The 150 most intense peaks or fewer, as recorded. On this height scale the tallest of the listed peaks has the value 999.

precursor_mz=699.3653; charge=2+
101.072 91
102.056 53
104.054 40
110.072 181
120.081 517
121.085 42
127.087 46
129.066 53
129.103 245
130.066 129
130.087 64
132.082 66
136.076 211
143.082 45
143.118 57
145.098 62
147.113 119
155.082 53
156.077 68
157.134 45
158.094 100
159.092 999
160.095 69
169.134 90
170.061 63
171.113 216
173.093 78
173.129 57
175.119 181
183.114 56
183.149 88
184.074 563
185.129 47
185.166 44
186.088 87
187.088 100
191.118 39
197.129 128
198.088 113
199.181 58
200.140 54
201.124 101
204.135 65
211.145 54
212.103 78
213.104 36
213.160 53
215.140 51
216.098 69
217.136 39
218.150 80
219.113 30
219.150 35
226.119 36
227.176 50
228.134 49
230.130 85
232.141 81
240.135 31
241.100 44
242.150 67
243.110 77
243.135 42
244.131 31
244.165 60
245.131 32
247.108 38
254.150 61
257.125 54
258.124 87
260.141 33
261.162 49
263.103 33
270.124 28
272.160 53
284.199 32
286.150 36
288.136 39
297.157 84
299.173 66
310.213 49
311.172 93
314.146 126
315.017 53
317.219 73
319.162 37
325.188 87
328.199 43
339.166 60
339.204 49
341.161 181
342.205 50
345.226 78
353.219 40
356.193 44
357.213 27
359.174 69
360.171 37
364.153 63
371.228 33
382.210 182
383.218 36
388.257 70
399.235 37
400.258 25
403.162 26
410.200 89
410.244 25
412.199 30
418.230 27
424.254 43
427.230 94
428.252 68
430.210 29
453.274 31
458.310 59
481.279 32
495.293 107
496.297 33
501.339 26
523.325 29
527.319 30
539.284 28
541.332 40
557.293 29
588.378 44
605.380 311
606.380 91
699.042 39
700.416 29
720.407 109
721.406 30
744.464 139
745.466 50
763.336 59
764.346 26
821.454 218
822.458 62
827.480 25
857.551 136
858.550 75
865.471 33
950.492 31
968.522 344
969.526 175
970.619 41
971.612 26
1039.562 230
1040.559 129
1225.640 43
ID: ATWAFTDFILGR
Probability: 99%
Could also be: none in contention
Mods: none
Calculated monoisotopic mass: 1396.7139 Da
Precursor error: +1.5 ppm
Bond coverage: 10 of 11
From protein: NAD dependent epimerase/dehydratase (NCU00884, Q7SFE7)
Species: Neurospora crassa
Precursor neutral mass: 1396.716 Da
Residues whose order the peaks leave open: A1-T2
Matched peaks: F immonium at 120.081; F immonium 13C at 121.085; a2 at 145.098; b2-H2O at 155.082; y1-NH3 at 158.094; W immonium at 159.092; W immonium 13C at 160.095; b2 at 173.093; y1 at 175.119; y2 at 232.141; internal ILG at 284.199; y3-NH3 at 328.199; b3-H2O at 341.161; y3 at 345.226; b3 at 359.174; internal FTD at 364.153; b4-H2O at 412.199; b4 at 430.210; y4 at 458.310; y5 at 605.380; y5 13C at 606.380; y6 at 720.407; y6 13C at 721.406; y7 at 821.454; y7 13C at 822.458; y8 at 968.522; y8 13C at 969.526; y9 at 1039.562; y9 13C at 1040.559; y10 at 1225.640

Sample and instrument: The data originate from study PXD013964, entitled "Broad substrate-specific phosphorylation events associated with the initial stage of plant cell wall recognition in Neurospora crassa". Sample source (organism): Neurospora crassa. Sample conditions: strain: FGSC 2489; genotype: wild type; medium: Vogel's salts, pre-grown on 2% sucrose; treatment: D-xylose; dose: 2 mM; time: 2 minute. The protease used was trypsin. The instrument in this experiment was Q Exactive.